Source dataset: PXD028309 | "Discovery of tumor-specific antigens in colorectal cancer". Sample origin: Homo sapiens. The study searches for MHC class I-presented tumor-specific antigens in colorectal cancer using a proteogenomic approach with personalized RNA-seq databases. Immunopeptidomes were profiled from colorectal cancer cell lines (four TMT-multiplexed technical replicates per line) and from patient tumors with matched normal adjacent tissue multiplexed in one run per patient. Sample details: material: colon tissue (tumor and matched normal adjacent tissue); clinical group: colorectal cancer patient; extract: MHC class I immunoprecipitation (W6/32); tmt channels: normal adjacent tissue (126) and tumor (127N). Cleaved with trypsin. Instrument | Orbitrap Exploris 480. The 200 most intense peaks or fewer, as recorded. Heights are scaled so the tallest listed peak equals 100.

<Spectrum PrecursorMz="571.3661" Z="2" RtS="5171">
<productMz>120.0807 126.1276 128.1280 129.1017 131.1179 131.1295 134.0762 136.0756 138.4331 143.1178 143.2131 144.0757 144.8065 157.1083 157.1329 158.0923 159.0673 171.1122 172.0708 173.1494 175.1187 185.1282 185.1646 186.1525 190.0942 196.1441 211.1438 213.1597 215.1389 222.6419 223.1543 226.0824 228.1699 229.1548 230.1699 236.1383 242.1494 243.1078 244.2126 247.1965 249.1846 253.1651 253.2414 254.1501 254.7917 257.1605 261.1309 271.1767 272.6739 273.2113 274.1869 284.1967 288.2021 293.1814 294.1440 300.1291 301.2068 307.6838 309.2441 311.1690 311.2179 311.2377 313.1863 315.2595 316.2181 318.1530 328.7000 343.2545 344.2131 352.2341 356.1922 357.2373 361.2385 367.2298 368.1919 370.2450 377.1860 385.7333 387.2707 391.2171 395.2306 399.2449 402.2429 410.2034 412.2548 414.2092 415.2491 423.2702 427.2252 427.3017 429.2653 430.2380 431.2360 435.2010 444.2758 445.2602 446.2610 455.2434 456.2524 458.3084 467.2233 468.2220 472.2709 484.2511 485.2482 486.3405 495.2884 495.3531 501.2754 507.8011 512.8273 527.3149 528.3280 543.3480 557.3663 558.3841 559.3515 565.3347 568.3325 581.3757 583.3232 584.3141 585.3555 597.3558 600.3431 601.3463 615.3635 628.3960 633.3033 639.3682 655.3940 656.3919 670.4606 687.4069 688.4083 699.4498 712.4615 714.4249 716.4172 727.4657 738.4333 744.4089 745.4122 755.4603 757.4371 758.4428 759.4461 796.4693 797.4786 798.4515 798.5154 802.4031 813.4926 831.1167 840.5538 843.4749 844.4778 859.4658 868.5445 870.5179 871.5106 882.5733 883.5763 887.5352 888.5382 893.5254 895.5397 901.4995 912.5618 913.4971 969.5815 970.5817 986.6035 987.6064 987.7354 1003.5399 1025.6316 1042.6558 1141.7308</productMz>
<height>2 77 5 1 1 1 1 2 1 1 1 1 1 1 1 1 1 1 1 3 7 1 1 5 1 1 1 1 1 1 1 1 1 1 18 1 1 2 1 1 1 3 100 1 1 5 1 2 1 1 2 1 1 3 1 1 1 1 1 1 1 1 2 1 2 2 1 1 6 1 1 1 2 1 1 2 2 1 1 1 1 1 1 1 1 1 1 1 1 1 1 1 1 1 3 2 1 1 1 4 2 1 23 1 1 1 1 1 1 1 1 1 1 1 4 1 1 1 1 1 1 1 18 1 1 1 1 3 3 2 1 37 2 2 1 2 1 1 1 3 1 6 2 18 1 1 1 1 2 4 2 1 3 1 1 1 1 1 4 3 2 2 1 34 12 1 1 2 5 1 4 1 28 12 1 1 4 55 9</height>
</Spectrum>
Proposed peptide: [+229.1629]-NQLVALVR
Probability correct: 0.90
Chemical formula: C48[13C]4H93N14[15N]O13 | Calculated monoisotopic mass: 1140.7182 Da
Fragment assignments:
y1: 175.1187
y2: 274.1869
y3: 387.2707
y4: 458.3084
y6: 670.4606
y7: 798.5154
b1: 344.2131
b2: 472.2709
b3: 585.3555
b5: 755.4603
b6: 868.5445
y1-H2O: 157.1083
y1-NH3: 158.0923
y2-NH3: 257.1605
y3-NH3: 370.2450
b2-NH3: 455.2434
b3-NH3: 568.3325
b5-NH3: 738.4333
a1: 316.2181
a2: 444.2758
a5: 727.4657
a6: 840.5538
precursor: 1141.7308
LVA internal: 284.1967
QLVA internal: 412.2548
cleaved tag: 230.1699
reporter: 126.1276
reporter: 128.1280